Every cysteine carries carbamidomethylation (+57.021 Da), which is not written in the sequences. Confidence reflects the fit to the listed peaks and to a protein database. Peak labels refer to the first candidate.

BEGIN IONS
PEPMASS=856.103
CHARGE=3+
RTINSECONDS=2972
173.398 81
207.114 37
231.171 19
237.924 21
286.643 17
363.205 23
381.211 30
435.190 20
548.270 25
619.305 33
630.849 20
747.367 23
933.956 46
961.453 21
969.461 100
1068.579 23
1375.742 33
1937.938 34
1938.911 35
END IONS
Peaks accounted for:
231.171,y2
435.190,b4
548.270,b5
619.305,b6
747.367,b7
933.956,b17 2+
1937.938,b18
969.461,b18 2+
207.114,a2
Sequence: AYAELAQWLQGASHDPQAPVTTVL
Chance of being right: 90%
Share of listed intensity explained: 53%
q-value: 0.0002
Protein: ATP-binding protein (FEAC_07720, A0A0D8FVM5)
Taxon: Ferrimicrobium acidiphilum
Termini: one end was not made by the enzyme

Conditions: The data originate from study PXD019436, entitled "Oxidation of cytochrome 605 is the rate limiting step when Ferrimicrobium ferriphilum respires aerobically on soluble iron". This one is from Ferrimicrobium acidiphilum DSM 19497. For digestion, trypsin was used. Instrument: Orbitrap Fusion, HCD.